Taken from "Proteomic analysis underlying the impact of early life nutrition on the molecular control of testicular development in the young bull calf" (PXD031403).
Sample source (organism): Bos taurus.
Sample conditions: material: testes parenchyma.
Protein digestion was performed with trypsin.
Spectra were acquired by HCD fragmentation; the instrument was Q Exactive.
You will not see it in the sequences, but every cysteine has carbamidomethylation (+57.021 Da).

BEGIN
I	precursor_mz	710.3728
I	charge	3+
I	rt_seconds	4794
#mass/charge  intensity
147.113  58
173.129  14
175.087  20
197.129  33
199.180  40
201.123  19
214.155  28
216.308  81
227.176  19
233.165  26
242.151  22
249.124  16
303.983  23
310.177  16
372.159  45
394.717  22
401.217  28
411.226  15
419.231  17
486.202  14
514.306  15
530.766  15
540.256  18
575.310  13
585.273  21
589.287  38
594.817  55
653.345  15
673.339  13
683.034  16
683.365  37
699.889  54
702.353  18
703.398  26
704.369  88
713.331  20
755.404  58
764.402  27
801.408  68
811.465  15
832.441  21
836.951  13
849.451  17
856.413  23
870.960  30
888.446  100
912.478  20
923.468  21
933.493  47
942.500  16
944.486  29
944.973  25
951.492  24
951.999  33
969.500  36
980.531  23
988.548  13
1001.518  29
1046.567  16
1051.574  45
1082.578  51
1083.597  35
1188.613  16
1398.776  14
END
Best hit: QLM[Oxidation]NVEPIHADVLLETYK
Match confidence: near certain
Alternative assignments: none in contention
Formula: C95H153N23O30S | Monoisotopic mass: 2128.0874 Da | Mass error: +4.3 ppm | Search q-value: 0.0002 | Source protein: Receptor-type tyrosine-protein phosphatase C (PTPRC, A0AAA9S9Q3) | Organism: Bos taurus | Neutral mass: 2128.097 Da | Residues whose order the peaks leave open: Q1-L2, N4-V5, P7-I8, D11-L13
Peak labels:
| m/z | ion |
|---|---|
| 147.113 | y(1) |
| 199.180 | LL-CO internal |
| 214.155 | a(2) |
| 227.176 | LL internal |
| 242.151 | b(2) |
| 310.177 | y(2) |
| 372.159 | b(3)-NH3 |
| 411.226 | y(3) |
| 486.202 | b(4)-NH3 |
| 530.766 | b(9)-H2O++ |
| 540.256 | y(4) |
| 585.273 | b(5)-NH3 |
| 594.817 | y(10)++ |
| 653.345 | y(5) |
| 673.339 | b(12)-H2O++ |
| 699.889 | y(12)++ |
| 704.369 | precursor-H2O+++ |
| 713.331 | b(6)-H2O |
| 755.404 | y(13)-H2O++ |
| 764.402 | y(13)++ |
| 870.960 | y(15)++ |
| 912.478 | y(16)-CH4SO++ |
| 923.468 | b(8)-H2O |
| 944.486 | y(16)++ |
| 980.531 | y(8) |
| 1051.574 | y(9) |
| 1188.613 | y(10) |
| 1398.776 | y(12) |